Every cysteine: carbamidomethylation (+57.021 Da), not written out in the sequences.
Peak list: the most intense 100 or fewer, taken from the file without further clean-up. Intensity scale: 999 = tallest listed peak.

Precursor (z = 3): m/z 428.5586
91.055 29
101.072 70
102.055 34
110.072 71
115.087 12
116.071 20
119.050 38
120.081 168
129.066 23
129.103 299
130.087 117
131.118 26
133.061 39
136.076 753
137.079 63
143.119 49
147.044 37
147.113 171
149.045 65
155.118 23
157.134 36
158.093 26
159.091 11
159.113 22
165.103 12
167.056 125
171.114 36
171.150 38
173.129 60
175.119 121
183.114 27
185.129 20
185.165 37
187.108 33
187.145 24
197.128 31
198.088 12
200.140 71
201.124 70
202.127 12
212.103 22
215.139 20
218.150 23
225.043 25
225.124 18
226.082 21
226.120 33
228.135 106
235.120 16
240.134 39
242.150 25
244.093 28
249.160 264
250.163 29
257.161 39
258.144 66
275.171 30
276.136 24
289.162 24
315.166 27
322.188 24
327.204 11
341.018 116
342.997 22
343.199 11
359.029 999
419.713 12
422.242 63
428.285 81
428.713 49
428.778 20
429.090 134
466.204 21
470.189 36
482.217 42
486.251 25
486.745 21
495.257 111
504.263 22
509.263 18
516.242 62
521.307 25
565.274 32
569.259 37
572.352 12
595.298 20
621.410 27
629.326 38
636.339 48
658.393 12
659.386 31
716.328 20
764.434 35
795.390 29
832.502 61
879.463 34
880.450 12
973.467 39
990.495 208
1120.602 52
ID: YIQDKDVFQK
P(correct): 99%
Next best: none in contention
Modifications: none; Chemical formula: C59H90N14O18; Explained intensity: 41%; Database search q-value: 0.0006; Protein: Cullin-1 (SMACR_07196, A0A8S8ZRM1); Position in protein: 455-464; Protein's organism: Sordaria macrospora; Precursor neutral mass: 1282.654 Da; Order not fixed by the main ion series: none
Ion assignments: 101.072 -> immonium Q, 120.081 -> immonium F, 129.103 -> y1-H2O, 130.087 -> y1-NH3, 136.076 -> immonium Y, 137.079 -> immonium Y iso1, 147.113 -> y1, 249.160 -> a2, 250.163 -> a2 iso1, 257.161 -> y2-H2O, 258.144 -> y2-NH3, 275.171 -> y2, 343.199 -> internal-KDV, 422.242 -> y3, 495.257 -> y8-H2O++, 504.263 -> y8++, 521.307 -> y4, 636.339 -> y5, 764.434 -> y6, 879.463 -> y7, 990.495 -> y8-NH3, 1120.602 -> y9

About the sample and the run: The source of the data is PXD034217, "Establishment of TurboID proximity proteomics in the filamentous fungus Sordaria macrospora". The analysed material came from Sordaria macrospora. Experimental condition: material: mycelium; medium: Sordaria Westergaard's medium with 50 nM biotin and 40 mg/L arginine; time: 4 days growth; treatment: biotin boost 10 µM, 30 min; extract: biotin affinity purification (Strep-Tactin). Protease: trypsin. MS/MS acquired on Q Exactive HF. Fragment m/z values are singly charged equivalents where a charge could be assigned, and as recorded otherwise.